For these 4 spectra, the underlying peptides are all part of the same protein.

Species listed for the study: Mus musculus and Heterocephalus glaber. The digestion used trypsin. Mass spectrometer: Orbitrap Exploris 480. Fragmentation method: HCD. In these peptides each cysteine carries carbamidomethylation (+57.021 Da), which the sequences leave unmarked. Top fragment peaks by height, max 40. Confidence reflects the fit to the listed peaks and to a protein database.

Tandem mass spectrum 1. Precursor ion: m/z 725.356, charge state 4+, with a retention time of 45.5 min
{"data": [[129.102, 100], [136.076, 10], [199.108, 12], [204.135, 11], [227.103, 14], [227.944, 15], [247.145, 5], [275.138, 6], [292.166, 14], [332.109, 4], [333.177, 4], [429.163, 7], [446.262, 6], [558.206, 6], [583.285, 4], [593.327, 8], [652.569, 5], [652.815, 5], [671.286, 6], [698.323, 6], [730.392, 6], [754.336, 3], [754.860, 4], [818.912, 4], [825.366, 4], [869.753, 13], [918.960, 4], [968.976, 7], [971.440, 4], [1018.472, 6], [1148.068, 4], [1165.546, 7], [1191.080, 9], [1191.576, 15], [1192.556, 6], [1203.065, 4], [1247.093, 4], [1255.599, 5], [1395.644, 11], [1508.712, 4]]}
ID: YKPESDELTAQKITEFCQHFLEGK (prob. 0.99)
Assigned peaks: 204.135 [y_2]; 333.177 [y_3]; 446.262 [y_4]; 593.327 [y_5]; 730.392 [y_6]; 1018.472 [y_8]; 1165.546 [y_9]; 583.285 [y_9++]; 1395.644 [y_11]; 698.323 [y_11++]; 1508.712 [y_12]; 754.860 [y_12++]; 818.912 [y_13++]; 968.976 [y_16++]; 1191.080 [y_20++]; 1255.599 [y_21++]; 869.753 [y_22+++]; 652.569 [y_22++++]; 292.166 [b_2]; 129.102 [y_1-H2O]; 1247.093 [y_21-NH3++]; 275.138 [b_2-NH3]; 199.108 [PE-CO internal]; 227.103 [PE internal]; 332.109 [ESD internal]; 429.163 [PESD internal]; 558.206 [PESDE internal]; 671.286 [PESDEL internal]; 136.076 [Y immonium]; 652.815 [y_22++++ iso1]; 1191.576 [y_20++ iso1]

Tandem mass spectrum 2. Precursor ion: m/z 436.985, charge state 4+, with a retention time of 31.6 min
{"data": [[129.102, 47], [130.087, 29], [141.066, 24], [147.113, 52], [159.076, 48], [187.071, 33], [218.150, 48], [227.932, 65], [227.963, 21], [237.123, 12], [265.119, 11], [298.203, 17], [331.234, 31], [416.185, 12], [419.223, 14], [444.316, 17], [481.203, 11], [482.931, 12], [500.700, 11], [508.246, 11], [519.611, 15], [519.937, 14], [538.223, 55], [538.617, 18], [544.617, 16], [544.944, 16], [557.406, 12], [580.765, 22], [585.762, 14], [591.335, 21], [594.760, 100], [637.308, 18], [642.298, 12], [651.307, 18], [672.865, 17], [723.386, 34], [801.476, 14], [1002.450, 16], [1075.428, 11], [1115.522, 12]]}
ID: LGETYKDHEDIIIAK (prob. 0.99)
Assigned peaks: 147.113 [y_1]; 218.150 [y_2]; 331.234 [y_3]; 444.316 [y_4]; 557.406 [y_5]; 801.476 [y_7]; 591.335 [y_10++]; 672.865 [y_11++]; 723.386 [y_12++]; 544.617 [y_14+++]; 594.760 [b_10++]; 651.307 [b_11++]; 129.102 [y_1-H2O]; 130.087 [y_1-NH3]; 585.762 [b_10-H2O++]; 642.298 [b_11-H2O++]; 159.076 [GE-CO internal]; 187.071 [GE internal]; 237.123 [TY-CO internal]; 265.119 [TY internal]

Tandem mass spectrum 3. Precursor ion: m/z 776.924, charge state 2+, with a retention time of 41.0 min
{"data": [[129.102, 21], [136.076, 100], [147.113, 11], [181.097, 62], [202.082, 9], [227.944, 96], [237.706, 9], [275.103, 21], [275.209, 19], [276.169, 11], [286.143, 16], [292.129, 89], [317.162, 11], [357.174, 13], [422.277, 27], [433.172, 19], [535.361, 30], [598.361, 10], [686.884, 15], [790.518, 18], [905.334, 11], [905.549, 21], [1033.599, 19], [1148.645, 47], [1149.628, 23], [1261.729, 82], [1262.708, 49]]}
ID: YQLDQDGVVLFKK (prob. 0.99)
Assigned peaks: 147.113 [y_1]; 275.209 [y_2]; 422.277 [y_3]; 535.361 [y_4]; 790.518 [y_7]; 905.549 [y_8]; 1033.599 [y_9]; 1148.645 [y_10]; 1261.729 [y_11]; 292.129 [b_2]; 129.102 [y_1-H2O]; 686.884 [y_12-NH3++]; 275.103 [b_2-NH3]; 276.169 [FK internal]; 136.076 [Y immonium]

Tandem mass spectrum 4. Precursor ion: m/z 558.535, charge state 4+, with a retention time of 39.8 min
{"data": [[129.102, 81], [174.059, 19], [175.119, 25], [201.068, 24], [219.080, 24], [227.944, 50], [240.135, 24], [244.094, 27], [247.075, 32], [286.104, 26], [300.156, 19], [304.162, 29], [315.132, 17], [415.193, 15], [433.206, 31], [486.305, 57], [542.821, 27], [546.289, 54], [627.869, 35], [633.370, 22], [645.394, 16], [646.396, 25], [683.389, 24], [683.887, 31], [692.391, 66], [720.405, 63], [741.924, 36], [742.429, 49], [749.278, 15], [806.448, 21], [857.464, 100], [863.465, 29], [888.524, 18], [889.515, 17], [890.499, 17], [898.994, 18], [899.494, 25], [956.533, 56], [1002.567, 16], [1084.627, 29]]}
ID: MDSTANEVEAVKVHSFPTLR (prob. 0.99)
Assigned peaks: 175.119 [y_1]; 486.305 [y_4]; 633.370 [y_5]; 720.405 [y_6]; 857.464 [y_7]; 956.533 [y_8]; 1084.627 [y_9]; 542.821 [y_9++]; 627.869 [y_11++]; 692.391 [y_12++]; 741.924 [y_13++]; 806.448 [y_14++]; 863.465 [y_15++]; 898.994 [y_16++]; 247.075 [b_2]; 749.278 [b_7]; 683.389 [y_12-H2O++]; 219.080 [a_2]; 244.094 [NE internal]; 300.156 [VEA internal]; 315.132 [ANE internal]; 433.206 [SFPT internal]; 683.887 [y_12-H2O++ iso1]; 742.429 [y_13++ iso1]; 899.494 [y_16++ iso1]

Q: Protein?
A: Protein disulfide-isomerase (P4HB, G5BJ77, Heterocephalus glaber).

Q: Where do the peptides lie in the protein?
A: YQLDQDGVVLFKK (198-210), YKPESDELTAQKITEFCQHFLEGK (329-352), LGETYKDHEDIIIAK (412-426), MDSTANEVEAVKVHSFPTLR (427-446).

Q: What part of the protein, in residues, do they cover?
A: Coverage 14% (72/509 residues).